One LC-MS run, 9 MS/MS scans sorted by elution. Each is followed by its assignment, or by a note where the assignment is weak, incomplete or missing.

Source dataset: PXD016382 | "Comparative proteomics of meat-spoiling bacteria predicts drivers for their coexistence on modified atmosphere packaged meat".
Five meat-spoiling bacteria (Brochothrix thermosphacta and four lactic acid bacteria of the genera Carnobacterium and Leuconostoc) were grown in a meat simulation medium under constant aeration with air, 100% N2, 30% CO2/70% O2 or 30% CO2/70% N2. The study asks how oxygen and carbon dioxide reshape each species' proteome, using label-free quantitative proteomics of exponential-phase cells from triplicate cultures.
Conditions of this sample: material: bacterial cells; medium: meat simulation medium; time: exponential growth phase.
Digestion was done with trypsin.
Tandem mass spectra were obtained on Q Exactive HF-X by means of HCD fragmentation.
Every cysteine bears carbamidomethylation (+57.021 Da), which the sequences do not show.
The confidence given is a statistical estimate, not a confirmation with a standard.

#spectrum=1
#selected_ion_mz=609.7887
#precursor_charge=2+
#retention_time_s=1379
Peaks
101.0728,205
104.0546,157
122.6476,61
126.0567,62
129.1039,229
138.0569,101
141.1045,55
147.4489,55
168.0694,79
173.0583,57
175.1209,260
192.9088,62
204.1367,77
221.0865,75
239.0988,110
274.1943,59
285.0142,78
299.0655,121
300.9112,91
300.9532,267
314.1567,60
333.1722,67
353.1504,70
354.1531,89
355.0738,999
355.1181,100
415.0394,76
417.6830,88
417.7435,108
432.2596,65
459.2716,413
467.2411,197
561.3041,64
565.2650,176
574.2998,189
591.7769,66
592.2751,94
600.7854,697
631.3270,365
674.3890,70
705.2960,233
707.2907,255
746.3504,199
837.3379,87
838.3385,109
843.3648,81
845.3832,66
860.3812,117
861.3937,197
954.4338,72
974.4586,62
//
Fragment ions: no ion series assigned
Interpretation: unknown

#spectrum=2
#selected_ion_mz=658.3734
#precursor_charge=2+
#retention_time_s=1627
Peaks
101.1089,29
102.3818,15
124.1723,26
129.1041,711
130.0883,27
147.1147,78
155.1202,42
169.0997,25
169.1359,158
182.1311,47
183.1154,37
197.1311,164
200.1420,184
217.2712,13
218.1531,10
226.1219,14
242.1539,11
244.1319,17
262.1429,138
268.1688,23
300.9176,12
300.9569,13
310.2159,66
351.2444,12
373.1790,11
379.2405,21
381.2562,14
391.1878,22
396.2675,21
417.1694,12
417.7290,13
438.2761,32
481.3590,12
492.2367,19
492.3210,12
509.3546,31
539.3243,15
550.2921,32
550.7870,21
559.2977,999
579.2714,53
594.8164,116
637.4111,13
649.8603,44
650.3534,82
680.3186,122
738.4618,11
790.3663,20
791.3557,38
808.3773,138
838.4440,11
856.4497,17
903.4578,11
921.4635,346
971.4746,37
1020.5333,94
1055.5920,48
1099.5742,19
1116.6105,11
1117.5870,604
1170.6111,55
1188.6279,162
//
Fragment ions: no ion series assigned
Interpretation: no peptide assigned

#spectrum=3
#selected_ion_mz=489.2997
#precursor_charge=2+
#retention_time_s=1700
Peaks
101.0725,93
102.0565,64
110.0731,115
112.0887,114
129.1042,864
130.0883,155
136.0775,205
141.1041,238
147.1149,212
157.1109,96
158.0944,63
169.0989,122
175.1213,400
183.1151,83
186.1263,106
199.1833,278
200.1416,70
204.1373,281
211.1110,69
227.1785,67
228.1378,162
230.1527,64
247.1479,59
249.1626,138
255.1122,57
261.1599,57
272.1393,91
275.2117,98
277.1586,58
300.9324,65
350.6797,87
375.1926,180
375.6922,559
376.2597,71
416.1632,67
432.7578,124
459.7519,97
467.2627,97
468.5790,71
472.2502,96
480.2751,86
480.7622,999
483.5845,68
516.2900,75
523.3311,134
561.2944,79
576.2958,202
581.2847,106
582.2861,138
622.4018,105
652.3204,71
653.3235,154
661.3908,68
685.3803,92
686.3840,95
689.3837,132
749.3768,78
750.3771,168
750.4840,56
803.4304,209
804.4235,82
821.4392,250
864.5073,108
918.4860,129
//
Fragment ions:
  147.1149 y1 +K
  275.2117 y2 +K
  376.2597 y3 +T
  523.3311 y4 +F
  622.4018 y5 +V
  864.5073 y7 +NQ
  432.7578 y7^2+
  228.1378 b2 +LN
  129.1042 y1-H2O
  130.0883 y1-NH3
  211.1110 b2-NH3
  685.3803 b6-H2O
  200.1416 a2
  101.0725 immonium Q
Interpretation: LNQVFTKK
Reliability: probable
PTMs: none
Precursor mass error: +14.6 ppm
Cleavages seen: 7 of 7
Likely also present: RGFTNINR [z=2] - y1 175.1213, b5 576.2958, b6 689.3837, b7 803.4304, y7 821.4392

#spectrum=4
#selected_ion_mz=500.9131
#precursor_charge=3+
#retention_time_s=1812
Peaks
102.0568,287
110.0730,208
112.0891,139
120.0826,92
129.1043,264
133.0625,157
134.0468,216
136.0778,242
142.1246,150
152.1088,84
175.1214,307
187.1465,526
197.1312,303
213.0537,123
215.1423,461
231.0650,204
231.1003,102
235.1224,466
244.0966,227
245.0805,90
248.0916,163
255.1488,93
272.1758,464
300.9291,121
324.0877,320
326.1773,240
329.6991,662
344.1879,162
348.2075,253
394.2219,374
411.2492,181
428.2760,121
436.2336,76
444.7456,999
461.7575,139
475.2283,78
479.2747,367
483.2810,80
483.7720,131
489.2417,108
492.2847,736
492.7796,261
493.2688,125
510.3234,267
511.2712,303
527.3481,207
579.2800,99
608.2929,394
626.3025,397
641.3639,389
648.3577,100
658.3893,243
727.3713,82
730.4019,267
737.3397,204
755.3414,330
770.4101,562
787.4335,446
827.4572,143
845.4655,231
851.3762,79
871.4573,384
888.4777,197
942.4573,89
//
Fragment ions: no ion series assigned
Interpretation: none found

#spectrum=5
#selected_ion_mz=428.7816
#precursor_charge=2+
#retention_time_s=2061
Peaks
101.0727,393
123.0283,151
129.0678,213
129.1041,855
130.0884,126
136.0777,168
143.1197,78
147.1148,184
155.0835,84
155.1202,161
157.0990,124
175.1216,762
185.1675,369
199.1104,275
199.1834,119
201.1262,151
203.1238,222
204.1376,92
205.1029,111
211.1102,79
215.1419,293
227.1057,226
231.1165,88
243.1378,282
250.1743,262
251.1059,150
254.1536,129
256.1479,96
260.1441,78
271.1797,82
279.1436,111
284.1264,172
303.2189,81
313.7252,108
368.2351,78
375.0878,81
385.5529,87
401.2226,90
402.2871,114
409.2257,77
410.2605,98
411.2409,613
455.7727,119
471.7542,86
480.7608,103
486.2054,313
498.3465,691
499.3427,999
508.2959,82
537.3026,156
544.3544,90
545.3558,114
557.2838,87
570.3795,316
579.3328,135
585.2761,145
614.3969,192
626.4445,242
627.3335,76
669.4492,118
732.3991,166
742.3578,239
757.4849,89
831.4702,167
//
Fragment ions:
  175.1216 y1 +R
  498.3465 y4 +PLL
  626.4445 y5 +K
  313.7252 y5^2+
  757.4849 y6 +M
  231.1165 b2 +VM
  271.1797 y2-NH3
  203.1238 a2
Interpretation: VMKPLLR
Reliability: uncertain

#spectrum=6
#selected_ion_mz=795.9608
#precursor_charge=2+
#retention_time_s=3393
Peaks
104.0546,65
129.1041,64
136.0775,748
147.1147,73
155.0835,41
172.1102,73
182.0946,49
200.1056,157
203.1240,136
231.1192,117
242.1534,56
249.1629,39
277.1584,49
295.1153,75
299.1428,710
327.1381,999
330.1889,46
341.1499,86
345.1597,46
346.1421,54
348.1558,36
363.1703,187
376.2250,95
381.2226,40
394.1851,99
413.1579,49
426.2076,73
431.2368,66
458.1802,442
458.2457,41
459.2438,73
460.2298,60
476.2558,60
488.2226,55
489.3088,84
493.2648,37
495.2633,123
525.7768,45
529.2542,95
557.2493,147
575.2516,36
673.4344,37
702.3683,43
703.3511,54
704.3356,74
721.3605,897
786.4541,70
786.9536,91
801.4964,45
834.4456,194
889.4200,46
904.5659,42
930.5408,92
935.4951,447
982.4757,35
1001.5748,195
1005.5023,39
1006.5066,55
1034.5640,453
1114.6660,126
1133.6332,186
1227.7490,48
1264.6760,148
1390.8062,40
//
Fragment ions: no ion series assigned
Interpretation: unassigned

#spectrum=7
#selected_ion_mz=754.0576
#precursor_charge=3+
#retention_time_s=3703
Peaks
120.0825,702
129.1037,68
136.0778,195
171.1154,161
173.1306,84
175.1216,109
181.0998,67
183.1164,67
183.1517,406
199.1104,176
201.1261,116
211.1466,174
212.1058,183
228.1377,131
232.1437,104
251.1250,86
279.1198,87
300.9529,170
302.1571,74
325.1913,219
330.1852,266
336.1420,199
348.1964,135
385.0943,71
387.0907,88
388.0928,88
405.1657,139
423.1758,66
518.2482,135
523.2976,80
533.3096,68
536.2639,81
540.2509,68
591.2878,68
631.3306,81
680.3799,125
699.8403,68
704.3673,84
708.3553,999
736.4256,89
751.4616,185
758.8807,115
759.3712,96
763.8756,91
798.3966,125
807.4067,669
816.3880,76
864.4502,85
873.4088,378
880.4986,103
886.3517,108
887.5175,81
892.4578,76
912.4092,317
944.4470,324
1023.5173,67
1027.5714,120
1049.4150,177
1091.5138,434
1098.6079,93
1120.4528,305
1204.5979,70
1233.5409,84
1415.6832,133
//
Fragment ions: no ion series assigned
Interpretation: not identified

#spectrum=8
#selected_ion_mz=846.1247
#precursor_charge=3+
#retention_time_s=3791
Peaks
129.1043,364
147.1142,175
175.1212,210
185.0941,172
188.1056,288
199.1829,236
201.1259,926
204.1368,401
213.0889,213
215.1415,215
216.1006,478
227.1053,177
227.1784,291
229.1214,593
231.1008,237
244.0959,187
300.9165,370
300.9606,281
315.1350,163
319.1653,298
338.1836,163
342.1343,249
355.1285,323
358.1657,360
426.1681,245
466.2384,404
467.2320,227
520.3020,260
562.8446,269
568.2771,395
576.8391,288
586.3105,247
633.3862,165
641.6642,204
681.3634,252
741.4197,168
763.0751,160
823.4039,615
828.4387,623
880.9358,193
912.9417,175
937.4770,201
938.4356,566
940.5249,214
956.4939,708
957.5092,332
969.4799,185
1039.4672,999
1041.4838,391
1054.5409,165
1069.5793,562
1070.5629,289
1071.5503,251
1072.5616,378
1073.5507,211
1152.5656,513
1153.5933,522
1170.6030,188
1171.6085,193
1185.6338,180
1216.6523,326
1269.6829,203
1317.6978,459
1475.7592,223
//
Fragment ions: no ion series assigned
Interpretation: not identified

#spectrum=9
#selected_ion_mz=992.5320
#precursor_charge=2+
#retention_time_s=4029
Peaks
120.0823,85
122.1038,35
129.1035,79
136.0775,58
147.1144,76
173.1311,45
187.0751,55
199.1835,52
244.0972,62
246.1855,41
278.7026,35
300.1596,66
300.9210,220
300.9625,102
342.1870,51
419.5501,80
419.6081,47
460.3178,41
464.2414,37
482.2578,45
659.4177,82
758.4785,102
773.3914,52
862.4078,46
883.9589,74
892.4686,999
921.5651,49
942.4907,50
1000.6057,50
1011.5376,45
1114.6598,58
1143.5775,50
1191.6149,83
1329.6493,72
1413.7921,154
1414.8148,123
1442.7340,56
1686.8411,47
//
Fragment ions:
  147.1144 y1 +K
  482.2578 y4 +STF
  773.3914 y6 +YQ
  1143.5775 y9 +EQI
  1329.6493 y10 +W
  1442.7340 y11 +L
  1686.8411 y13 +PF
  892.4686 y14^2+ +P
  129.1035 y1-H2O
  464.2414 y4-H2O
  883.9589 y14-NH3^2+
  173.1311 a2
  120.0823 immonium F
  136.0775 immonium Y
Interpretation: SLPPFLWEQIYQSTFK
Reliability: probable
PTMs: none
Precursor mass error: +17.8 ppm
Cleavages seen: 8 of 15